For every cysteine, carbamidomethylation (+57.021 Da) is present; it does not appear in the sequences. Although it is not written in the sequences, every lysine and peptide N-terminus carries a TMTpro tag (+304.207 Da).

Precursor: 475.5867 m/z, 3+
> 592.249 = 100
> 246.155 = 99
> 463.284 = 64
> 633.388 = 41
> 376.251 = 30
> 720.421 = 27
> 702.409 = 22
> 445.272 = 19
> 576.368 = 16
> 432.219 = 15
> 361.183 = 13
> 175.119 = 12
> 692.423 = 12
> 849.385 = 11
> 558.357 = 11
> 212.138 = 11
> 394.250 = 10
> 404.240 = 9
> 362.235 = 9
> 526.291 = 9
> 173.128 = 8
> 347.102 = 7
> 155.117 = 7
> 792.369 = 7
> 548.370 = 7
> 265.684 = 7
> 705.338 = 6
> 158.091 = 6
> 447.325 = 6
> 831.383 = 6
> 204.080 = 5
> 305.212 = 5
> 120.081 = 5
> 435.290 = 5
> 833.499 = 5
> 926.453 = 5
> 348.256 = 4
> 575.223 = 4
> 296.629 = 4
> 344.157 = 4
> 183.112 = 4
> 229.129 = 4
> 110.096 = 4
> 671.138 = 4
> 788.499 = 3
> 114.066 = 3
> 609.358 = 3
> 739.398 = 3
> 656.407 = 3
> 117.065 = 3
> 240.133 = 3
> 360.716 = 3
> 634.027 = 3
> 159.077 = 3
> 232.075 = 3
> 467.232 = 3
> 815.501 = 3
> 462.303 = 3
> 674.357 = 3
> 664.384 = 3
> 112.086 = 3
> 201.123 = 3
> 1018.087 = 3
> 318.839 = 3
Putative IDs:
#1 ASIGSLCADAR [99%]
Monoisotopic mass: 1423.7414 Da
Mass error: -2.2 ppm
Matched intensity: 82%
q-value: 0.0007
From protein: Myelin proteolipid protein (PLP1, P60201)
Protein positions: 195-205
Protein's organism: Homo sapiens
Neutral mass: 1423.738 Da
Order not shown by the fragments: none
Peak annotations: 112.086 R-NH3 immonium | 158.091 y1-NH3 | 173.128 int. SI-CO | 175.119 y1 | 183.112 int. SI-H2O | 201.123 int. SI | 204.080 int. CA-CO | 229.129 y2-NH3 | 232.075 int. CA | 246.155 y2 | 296.629 y5 2+ | 305.212 tag ion | 344.157 y3-NH3 | 347.102 int. CAD | 348.256 a1 | 361.183 y3 | 376.251 b1 | 432.219 y4 | 435.290 a2 | 445.272 b2-H2O | 463.284 b2 | 548.370 a3 | 558.357 b3-H2O | 575.223 y5-NH3 | 576.368 b3 | 592.249 y5 | 633.388 b4 | 692.423 a5 | 702.409 b5-H2O | 705.338 y6 | 720.421 b5 | 792.369 y7 | 815.501 b6-H2O | 831.383 y8-H2O | 833.499 b6 | 849.385 y8

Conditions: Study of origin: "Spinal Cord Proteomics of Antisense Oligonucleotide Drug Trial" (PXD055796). Material from Homo sapiens was analysed. Enzyme used for proteolysis: trypsin. Data were collected with HCD fragmentation on Orbitrap Astral.